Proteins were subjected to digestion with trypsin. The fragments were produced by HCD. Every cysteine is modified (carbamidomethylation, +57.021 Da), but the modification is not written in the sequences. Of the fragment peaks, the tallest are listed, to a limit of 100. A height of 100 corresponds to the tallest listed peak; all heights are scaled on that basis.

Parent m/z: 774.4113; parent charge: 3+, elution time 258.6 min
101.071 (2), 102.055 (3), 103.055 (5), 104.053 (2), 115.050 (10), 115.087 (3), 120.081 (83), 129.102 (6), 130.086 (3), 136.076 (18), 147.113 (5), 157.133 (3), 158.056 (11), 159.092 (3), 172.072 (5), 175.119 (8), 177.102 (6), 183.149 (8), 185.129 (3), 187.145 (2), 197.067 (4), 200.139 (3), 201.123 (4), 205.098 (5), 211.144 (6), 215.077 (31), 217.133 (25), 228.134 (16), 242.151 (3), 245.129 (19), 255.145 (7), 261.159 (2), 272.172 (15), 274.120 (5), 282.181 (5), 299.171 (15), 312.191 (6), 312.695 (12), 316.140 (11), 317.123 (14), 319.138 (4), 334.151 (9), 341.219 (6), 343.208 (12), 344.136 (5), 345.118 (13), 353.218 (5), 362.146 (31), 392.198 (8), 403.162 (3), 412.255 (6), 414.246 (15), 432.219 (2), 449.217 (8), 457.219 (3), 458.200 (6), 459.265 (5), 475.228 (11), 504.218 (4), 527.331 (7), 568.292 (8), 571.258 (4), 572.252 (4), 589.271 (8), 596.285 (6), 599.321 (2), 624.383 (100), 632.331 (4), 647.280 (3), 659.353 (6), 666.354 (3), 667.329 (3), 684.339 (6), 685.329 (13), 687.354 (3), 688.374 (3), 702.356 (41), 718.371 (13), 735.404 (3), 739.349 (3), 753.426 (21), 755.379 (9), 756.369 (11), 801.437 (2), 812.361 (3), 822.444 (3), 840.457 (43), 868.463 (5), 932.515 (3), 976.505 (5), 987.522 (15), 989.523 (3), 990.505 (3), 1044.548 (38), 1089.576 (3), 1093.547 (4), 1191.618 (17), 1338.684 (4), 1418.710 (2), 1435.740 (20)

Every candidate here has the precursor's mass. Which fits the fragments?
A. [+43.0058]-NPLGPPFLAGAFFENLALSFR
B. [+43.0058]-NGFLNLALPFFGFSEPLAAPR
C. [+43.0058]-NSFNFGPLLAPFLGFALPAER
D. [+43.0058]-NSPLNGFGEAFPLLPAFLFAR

B, peptide [+43.0058]-NGFLNLALPFFGFSEPLAAPR. Compare the matched b and y ions: 2 for A, 21 for B, 2 for C and 2 for D.

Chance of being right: 0.99
Fragment assignments: 624.38 is y(6), 120.08 is Imm-F, 840.46 is y(8), 702.36 is b(6), 1044.55 is y(10), 362.15 is b(3), 215.08 is b(2), 217.13 is internal-PF-CO, 753.43 is y(7), 1435.74 is y(13), 245.13 is internal-PF, 1191.62 is y(11), 228.13 is internal-LN, 987.52 is y(9), 414.25 is y(4), 299.17 is internal-NLA, 272.17 is y(2), 685.33 is b(6)-NH3, 345.12 is b(3)-NH3, 718.37 is y(13)++, 343.21 is y(3), 312.70 is y(6)++, 756.37 is b(7)-NH3, 475.23 is b(4), 158.06 is b(1), 334.15 is a(3), 755.38 is b(7)-H2O, 589.27 is b(5), 449.22 is internal-PFFG, 183.15 is internal-LP-CO, 175.12 is y(1), 392.20 is internal-PFF, 255.15 is y(2)-NH3, 527.33 is y(5), 341.22 is internal-LNL, 596.29 is internal-PFFGF, 412.26 is internal-LNLA, 684.34 is b(6)-H2O, 211.14 is internal-LP, 458.20 is b(4)-NH3, 177.10 is internal-GF-CO, 282.18 is internal-ALP, 205.10 is internal-GF, 344.14 is b(3)-H2O, 868.46 is b(8)-H2O, 353.22 is internal-PLAA, 1338.68 is y(12), 572.25 is b(5)-NH3, 197.07 is b(2)-H2O, 571.26 is b(5)-H2O, 185.13 is internal-LA, 102.06 is Imm-E, 822.44 is y(8)-H2O, 157.13 is internal-LA-CO, 200.14 is internal-LN-CO, 457.22 is b(4)-H2O, 261.16 is internal-FL, 1418.71 is y(13)-NH3